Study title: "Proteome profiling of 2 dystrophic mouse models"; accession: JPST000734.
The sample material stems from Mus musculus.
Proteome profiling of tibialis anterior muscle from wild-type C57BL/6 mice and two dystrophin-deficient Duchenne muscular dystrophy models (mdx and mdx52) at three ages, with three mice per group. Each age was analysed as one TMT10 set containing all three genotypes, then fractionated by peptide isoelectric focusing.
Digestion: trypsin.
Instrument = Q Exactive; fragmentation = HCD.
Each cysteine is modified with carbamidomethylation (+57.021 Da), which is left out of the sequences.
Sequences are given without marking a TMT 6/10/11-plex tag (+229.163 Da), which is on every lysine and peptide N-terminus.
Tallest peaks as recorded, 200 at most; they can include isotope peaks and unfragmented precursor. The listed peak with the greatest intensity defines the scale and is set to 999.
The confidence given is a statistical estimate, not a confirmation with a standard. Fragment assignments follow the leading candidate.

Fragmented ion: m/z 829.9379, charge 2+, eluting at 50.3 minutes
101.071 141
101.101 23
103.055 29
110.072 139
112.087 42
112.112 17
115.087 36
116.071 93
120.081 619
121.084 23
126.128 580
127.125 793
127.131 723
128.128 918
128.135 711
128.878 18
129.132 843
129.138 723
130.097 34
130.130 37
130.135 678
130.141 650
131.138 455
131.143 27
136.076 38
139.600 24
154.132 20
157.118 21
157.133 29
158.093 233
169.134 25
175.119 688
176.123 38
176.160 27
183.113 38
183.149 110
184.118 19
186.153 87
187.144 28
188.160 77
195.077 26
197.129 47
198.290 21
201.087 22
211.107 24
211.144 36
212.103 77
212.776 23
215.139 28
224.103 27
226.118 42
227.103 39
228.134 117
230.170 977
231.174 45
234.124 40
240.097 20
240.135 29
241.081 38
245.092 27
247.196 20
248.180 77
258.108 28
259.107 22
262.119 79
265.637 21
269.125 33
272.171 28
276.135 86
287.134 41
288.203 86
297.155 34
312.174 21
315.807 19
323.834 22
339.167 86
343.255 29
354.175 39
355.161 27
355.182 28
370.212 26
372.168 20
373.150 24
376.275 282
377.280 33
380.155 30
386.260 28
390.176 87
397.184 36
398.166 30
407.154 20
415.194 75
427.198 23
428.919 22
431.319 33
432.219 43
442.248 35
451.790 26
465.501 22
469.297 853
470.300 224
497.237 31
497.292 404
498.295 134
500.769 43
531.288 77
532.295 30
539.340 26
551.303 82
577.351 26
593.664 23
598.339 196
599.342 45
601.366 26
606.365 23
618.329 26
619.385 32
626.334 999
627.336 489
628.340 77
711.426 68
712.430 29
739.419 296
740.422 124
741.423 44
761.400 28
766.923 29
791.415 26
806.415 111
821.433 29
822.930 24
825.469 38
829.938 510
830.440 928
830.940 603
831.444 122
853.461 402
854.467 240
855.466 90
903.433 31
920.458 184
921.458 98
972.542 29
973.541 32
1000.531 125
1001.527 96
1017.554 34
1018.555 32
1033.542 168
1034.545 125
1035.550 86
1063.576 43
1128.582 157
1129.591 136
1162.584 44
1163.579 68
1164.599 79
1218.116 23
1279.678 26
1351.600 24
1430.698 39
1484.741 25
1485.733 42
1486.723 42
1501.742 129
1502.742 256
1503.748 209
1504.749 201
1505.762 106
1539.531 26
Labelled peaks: 175.119 -> y1 | 432.219 -> y3 | 531.288 -> y4 | 806.415 -> y6 | 920.458 -> y7 | 1033.542 -> y8 | 1162.584 -> y9 | 497.292 -> b3 | 626.334 -> b4 | 739.419 -> b5 | 853.461 -> b6 | 1000.531 -> b7 | 1128.582 -> b8 | 158.093 -> y1-NH3 | 287.134 -> y2-NH3 | 415.194 -> y3-NH3 | 903.433 -> y7-NH3 | 469.297 -> a3 | 598.339 -> a4 | 711.426 -> a5 | 825.469 -> a6 | 821.433 -> p-NH3^2 | 829.938 -> p^2 | 228.134 -> internal-IN | 234.124 -> internal-NF-CO | 240.097 -> internal-QE-H2O | 258.108 -> internal-QE | 262.119 -> internal-NF | 276.135 -> internal-FQ | 390.176 -> internal-NFQ | 101.071 -> Imm-Q | 112.087 -> Imm-R-NH3 | 120.081 -> Imm-F | 230.170 -> cleaved tag | 126.128 -> tag reporter | 127.125 -> tag reporter | 127.131 -> tag reporter | 128.128 -> tag reporter | 128.135 -> tag reporter | 129.132 -> tag reporter | 129.138 -> tag reporter | 130.130 -> tag reporter | 130.135 -> tag reporter | 130.141 -> tag reporter | 131.138 -> tag reporter | 131.143 -> tag reporter | 121.084 -> Imm-F iso1 | 176.123 -> y1 iso1 | 231.174 -> cleaved tag iso1 | 470.300 -> a3 iso1 | 498.295 -> b3 iso1 | 532.295 -> y4 iso1 | 599.342 -> a4 iso1 | 627.336 -> b4 iso1 | 628.340 -> b4 iso2 | 712.430 -> a5 iso1 | 740.422 -> b5 iso1 | 741.423 -> b5 iso2 | 830.440 -> p^2 iso1 | 830.940 -> p^2 iso2 | 831.444 -> p^2 iso3 | 854.467 -> b6 iso1 | 855.466 -> b6 iso2 | 921.458 -> y7 iso1 | 1001.527 -> b7 iso1 | 1034.545 -> y8 iso1 | 1035.550 -> y8 iso2 | 1129.591 -> b8 iso1
Shortlist:
  D(-h2o)GIEINFQVQER (prob. 0.85)
Modifications: dehydration on D1
Calculated monoisotopic mass: 1657.8627 Da
Share of listed intensity explained: 80%
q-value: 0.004
Order not fixed by the main ion series: D1-I3, Q10-E11